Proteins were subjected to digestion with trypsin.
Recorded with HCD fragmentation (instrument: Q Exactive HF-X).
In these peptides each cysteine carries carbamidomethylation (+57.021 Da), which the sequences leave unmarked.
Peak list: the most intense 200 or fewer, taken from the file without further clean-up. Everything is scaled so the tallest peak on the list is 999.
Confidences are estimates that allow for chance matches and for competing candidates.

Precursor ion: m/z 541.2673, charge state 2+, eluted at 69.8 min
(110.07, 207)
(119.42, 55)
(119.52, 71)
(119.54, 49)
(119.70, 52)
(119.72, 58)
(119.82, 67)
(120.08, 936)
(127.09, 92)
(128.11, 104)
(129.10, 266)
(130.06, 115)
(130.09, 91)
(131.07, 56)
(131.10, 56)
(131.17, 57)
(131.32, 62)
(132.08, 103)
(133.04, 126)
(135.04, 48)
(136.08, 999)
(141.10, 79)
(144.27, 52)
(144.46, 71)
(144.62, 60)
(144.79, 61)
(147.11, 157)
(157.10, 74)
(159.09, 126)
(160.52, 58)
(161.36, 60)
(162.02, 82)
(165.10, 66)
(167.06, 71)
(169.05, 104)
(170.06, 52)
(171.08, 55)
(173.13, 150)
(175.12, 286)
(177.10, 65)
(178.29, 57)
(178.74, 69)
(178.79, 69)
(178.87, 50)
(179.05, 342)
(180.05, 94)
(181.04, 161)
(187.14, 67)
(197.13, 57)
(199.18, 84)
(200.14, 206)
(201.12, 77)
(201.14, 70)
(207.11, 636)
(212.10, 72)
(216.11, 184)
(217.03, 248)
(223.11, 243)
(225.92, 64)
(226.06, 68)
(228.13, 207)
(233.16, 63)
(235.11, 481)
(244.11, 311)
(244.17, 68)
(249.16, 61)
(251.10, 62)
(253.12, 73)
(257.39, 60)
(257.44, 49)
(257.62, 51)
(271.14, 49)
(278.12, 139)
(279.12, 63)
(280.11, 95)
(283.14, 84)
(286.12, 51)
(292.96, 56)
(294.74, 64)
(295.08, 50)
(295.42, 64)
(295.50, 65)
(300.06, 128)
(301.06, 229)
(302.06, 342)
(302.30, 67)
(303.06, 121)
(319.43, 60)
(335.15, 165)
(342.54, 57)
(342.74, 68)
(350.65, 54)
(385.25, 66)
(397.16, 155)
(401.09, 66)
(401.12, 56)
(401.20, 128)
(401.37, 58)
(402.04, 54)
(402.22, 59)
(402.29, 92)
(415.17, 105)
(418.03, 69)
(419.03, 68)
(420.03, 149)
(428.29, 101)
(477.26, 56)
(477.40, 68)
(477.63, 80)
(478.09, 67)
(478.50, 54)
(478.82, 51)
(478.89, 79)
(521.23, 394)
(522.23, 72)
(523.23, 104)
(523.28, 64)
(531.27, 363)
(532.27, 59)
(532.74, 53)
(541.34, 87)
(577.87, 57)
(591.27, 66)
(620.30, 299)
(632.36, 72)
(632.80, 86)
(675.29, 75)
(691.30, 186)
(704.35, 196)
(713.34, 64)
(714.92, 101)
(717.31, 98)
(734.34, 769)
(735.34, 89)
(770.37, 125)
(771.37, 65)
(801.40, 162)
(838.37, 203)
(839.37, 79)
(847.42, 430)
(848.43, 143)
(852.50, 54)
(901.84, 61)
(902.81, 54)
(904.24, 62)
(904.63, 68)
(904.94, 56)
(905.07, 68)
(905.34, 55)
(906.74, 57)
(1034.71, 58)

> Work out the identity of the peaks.
175.12: y1 +R, 335.15: y2 +C, 521.23: y3 +W, 620.30: y4 +V, 734.34: y5 +N, 847.42: y6 +I, 235.11: b2 +AY, 717.31: y5-NH3, 207.11: a2, 133.04: imm. C(cam), 136.08: imm. Y, 159.09: imm. W, 522.23: y3 13C, 735.34: y5 13C, 848.43: y6 13C

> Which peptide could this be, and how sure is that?
AYINVWCR
Assignment confidence: 99%

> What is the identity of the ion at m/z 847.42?
The annotation at m/z 847.42 is y6, which stands for the last 6 residues (INVWCR), charge 1+.

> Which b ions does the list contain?
b2.

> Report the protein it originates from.
Transport protein sec24 (A0A0F7SPQ0), residues 252 to 259.

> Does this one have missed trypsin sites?
None.